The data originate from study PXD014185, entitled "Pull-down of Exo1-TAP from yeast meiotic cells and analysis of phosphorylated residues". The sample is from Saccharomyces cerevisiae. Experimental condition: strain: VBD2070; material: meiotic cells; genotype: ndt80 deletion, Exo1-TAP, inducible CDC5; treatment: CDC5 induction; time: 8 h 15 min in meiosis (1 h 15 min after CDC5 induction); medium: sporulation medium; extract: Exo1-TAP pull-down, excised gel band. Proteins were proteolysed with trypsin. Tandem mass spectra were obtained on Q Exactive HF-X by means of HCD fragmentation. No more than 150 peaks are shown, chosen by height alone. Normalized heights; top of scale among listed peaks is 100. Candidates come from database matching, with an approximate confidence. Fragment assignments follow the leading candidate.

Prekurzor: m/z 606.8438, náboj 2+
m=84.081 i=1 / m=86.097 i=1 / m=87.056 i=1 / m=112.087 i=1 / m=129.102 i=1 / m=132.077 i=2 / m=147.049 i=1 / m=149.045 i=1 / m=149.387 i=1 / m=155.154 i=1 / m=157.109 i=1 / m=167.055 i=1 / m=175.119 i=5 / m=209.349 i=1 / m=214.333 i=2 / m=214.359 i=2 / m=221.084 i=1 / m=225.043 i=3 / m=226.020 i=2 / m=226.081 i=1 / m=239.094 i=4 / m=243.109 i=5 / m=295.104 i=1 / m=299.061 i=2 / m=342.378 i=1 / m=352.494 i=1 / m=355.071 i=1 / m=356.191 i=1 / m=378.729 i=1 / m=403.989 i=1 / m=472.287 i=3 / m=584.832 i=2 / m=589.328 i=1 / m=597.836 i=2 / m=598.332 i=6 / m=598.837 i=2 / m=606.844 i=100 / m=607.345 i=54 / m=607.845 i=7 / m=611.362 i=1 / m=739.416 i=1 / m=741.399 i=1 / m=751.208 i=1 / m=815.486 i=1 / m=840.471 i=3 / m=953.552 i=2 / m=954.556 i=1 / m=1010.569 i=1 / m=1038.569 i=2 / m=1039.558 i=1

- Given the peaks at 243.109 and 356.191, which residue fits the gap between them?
  For a gap of 113.082, the match is leucine or isoleucine (L/I), with residue mass 113.084.

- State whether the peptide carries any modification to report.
  Negative.

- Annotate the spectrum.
  y1 +R	175.119
y4 +PSL	472.287
y6(2+) +QR	378.729
b2 +NQ	243.109
b3 +I	356.191
b6 +TQR	741.399
b9 +PSL	1038.569
y1-18	157.109
y5-17	611.362
y6-17	739.416
y7-17	840.471
y8-17	953.552
b2-17	226.081
a1	87.056
a9	1010.569
parent-18(2+)	597.836
parent-17(2+)	598.332
parent(2+)	606.844
immonium L/I	86.097
immonium R-17	112.087
parent-17(2+) M+1	598.837
parent(2+) M+1	607.345
parent(2+) M+2	607.845
y8-17 M+1	954.556

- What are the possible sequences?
  - NQITQRPSLR | 98%

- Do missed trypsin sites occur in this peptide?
  Zero missed sites.

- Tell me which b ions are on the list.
  b2, b3, b6 and b9.

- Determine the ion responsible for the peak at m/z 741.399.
  m/z 741.399 is due to b6, that is, the first 6 residues (NQITQR), charge 1+.